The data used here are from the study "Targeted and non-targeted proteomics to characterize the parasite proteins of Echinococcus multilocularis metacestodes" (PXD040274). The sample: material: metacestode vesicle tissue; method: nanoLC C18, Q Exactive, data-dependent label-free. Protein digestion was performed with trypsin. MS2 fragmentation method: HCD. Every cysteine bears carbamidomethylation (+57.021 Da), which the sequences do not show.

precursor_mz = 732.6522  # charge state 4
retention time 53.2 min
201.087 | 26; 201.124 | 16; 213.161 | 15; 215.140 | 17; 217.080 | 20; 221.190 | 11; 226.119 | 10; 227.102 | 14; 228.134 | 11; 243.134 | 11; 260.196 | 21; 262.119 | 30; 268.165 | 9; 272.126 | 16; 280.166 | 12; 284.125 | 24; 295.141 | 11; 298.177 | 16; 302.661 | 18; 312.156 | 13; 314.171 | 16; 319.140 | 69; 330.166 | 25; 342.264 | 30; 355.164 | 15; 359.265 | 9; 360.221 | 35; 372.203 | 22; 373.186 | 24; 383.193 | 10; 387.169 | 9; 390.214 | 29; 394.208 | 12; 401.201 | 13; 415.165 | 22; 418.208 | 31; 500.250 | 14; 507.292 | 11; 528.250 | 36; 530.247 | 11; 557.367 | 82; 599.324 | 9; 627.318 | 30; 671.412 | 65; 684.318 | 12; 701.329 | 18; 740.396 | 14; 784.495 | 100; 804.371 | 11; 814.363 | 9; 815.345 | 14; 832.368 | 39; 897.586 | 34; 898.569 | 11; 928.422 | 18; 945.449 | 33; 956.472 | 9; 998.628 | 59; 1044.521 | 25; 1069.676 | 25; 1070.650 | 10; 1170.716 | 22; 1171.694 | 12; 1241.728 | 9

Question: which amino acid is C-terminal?
Lysine, written K.

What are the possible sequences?
* FNGVPEGMIVLSEIAEATATILNPTVLK 99%

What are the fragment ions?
[(201.09, "AE internal"), (201.12, "LS internal"), (213.16, "IV internal"), (215.14, "TI internal"), (217.08, "SE internal"), (227.10, "PE internal"), (228.13, "LN internal"), (243.13, "EI internal"), (260.20, "y2+"), (262.12, "b2+"), (272.13, "AEA internal"), (280.17, "PTV-H2O internal"), (284.13, "PEG internal"), (298.18, "PTV internal"), (312.16, "LSE-H2O internal"), (314.17, "EIA internal"), (319.14, "b3+"), (330.17, "LSE internal"), (359.27, "y3+"), (383.19, "GVPE internal"), (390.21, "a4+"), (415.17, "PEGM internal"), (418.21, "b4+"), (528.25, "PEGMI internal"), (557.37, "y5+"), (627.32, "PEGMIV internal"), (671.41, "y6+"), (701.33, "b7+"), (784.50, "y7+"), (804.37, "a8+"), (814.36, "b8-H2O+"), (815.35, "b8-NH3+"), (832.37, "b8+"), (897.59, "y8+"), (928.42, "b9-NH3+"), (945.45, "b9+"), (998.63, "y9+"), (1044.52, "b10+"), (1069.68, "y10+"), (1170.72, "y11+"), (1241.73, "y12+")]

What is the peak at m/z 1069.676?
m/z 1069.676 is y10+: the last 10 residues (ATILNPTVLK), charge 1+.

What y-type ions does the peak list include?
y2, y3, y5, y6, y7, y8, y9, y10, y11 and y12.

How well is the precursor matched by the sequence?
The deviation from the calculated m/z of 732.6504 is +2.4 ppm.